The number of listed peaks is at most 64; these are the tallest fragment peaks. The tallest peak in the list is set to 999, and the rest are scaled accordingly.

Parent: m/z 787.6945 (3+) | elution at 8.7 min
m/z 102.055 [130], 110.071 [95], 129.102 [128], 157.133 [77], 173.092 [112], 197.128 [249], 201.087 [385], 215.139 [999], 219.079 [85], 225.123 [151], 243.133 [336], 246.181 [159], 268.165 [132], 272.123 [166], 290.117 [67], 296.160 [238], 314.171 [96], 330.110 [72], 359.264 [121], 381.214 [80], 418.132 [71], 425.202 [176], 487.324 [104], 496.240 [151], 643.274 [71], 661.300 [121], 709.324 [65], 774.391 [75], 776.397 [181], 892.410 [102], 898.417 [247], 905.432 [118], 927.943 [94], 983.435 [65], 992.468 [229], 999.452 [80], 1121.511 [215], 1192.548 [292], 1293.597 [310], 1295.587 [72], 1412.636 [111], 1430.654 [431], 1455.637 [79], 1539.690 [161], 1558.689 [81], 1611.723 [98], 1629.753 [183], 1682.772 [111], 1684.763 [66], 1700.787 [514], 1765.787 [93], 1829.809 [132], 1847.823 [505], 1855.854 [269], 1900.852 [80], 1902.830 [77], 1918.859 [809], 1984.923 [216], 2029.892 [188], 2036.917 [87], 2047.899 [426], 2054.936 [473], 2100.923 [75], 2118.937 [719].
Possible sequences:
- ELAEAM(+15.99)AAQHTAESEC(+57.02)EQLVK [0.99]
Chemical formula: C96H157N27O38S2
Precursor mass error: -0.3 ppm
Intensity explained: 78%
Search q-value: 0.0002
Residues whose order the peaks leave open: E1-L2, A8-Q9, C16-E17, V20-K21
Identified fragments: y2 (246.181) | y3 (359.264) | y4 (487.324) | y6 (776.397) | y7 (905.432) | y8 (992.468) | y9 (1121.511) | y10 (1192.548) | y11 (1293.597) | y12 (1430.654) | y14 (1629.753) | y15 (1700.787) | y16 (1847.823) | y17 (1918.859) | y18 (2047.899) | y19 (2118.937) | b2 (243.133) | b3 (314.171) | y1-H2O (129.102) | y12-H2O (1412.636) | y15-H2O (1682.772) | y16-H2O (1829.809) | y17-H2O (1900.852) | y18-H2O (2029.892) | y19-CH4SO (2054.936) | y19-H2O (2100.923) | b2-H2O (225.123) | b3-H2O (296.160) | b4-H2O (425.202) | b5-H2O (496.240) | b6-H2O (643.274) | a1 (102.055) | a2 (215.139) | internal TA (173.092) | internal AE (201.087) | internal AM(+15.99) (219.079) | internal AEA (272.123) | internal AM(+15.99)A (290.117) | imm H (110.071)

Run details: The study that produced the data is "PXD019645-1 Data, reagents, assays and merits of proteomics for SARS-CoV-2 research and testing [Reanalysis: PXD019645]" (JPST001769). Proteins were cut into peptides with trypsin. Spectra from Orbitrap Fusion Lumos.